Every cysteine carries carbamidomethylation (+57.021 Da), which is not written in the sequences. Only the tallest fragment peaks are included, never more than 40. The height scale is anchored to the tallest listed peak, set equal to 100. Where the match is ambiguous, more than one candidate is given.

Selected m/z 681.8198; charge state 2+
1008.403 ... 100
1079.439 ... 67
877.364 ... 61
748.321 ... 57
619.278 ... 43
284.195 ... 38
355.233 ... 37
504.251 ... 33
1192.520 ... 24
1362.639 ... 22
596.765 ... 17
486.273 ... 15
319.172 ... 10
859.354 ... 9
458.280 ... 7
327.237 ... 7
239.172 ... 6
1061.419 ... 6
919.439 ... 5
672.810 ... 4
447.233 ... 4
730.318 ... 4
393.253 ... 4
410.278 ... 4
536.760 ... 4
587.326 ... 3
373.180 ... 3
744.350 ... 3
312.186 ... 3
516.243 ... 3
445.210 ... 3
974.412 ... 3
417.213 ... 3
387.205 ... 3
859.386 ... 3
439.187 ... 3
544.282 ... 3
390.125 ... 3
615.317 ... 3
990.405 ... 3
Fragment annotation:
284.20  b3
319.17  y3
327.24  a4
355.23  b4
439.19  y8²⁺
445.21  internal LAME
447.23  y4
458.28  a5
486.27  b5
504.25  y5
596.77  y11²⁺
615.32  b6
619.28  y6
672.81  parent-H2O²⁺
730.32  y7-H2O
744.35  b7
748.32  y7
859.35  y8-H2O
859.39  b8
877.36  y8
1008.40  y9
1061.42  y10-H2O
1079.44  y10
1192.52  y11
Interpretation: AVLAMEEDGQSGR (very strong, 99%)
Modified residues: none
Formula: C54H91N17O22S
Theoretical neutral mass: 1361.6245 Da
Mass error: +0.4 ppm
Explained intensity: 88%
Cleavages seen: 9 of 12
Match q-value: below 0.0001
From protein: 3-deoxy-manno-octulosonate cytidylyltransferase (CCNA_03029, A0A0H3CB80)
Location: 146-158
Taxon: Caulobacter vibrioides
Neutral mass: 1361.625 Da
Residues whose order the peaks leave open: A1-V2, S11-R13

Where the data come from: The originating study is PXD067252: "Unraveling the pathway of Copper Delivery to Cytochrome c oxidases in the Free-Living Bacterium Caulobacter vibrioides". Organism(s): Caulobacter vibrioides NA1000. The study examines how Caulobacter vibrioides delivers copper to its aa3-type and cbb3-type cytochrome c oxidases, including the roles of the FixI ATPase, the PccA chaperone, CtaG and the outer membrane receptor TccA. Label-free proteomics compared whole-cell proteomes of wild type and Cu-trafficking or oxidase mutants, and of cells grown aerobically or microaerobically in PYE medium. Sample conditions: strain: NA1000; material: whole cells. Peptides were produced with trypsin as the protease. Acquisition instrument: timsTOF Pro.